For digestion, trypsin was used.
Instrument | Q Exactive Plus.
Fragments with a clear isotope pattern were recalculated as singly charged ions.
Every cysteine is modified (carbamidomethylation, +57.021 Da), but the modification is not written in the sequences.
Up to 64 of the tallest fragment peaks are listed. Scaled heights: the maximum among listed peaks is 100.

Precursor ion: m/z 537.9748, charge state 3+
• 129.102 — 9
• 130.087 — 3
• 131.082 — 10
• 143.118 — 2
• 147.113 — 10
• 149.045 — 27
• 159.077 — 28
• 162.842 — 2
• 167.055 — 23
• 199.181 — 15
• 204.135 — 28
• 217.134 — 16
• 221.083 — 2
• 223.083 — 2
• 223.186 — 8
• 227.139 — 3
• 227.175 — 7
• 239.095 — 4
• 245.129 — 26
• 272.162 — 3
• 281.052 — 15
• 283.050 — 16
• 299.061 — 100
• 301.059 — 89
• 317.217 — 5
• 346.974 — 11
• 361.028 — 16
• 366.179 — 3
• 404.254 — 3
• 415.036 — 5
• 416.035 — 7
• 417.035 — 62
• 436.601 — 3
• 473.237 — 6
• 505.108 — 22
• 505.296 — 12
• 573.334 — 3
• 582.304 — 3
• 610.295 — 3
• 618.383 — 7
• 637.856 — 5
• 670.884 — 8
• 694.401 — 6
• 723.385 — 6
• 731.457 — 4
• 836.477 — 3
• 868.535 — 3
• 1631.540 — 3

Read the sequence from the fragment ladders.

Neutral mass 1610.903 Da (precursor m/z 537.9748, 3+).

y series, C-terminal residue first, counted from water plus a proton (19.018):
y1 147.113: +128.095 = K
y2 204.135: +57.022 = G
y3 317.217: +113.082 = L/I
y4 404.254: +87.037 = S
y5 505.296: +101.042 = T
y6 618.383: +113.087 = L/I
y7 731.457: +113.074 = L/I
y8 868.535: +137.078 = H
Subtracting the last y ion from MH+: 743.37 = a stretch of undetermined residues

b series (read from the N-terminus; start 1.007, a proton):
b2 159.077: +158.070 = possibly A + S, or G + T
b3 272.162: +113.085 = L/I

From b 272.162, y 868.535 and the neutral mass: 472.22 = a stretch of undetermined residues

Combined: <gap 158.070>L<gap 472.22>HLLTSLGK. These steps give only the mass of each gap. Read L as L or I.

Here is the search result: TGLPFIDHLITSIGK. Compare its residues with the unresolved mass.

158.070: TG, 158.069 by calculation
472.22: PFID, 472.232 by calculation
The peptide's calculated mass is 1610.903 Da.

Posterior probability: 99%
Fragment matches: y1-H2O at 129.102, y1-NH3 at 130.087, a2 at 131.082, y1 at 147.113, b2 at 159.077, y2 at 204.135, b3 at 272.162, y3 at 317.217, y4 at 404.254, y5 at 505.296, y6 at 618.383, y12^2 at 670.884, y7 at 731.457, y8 at 868.535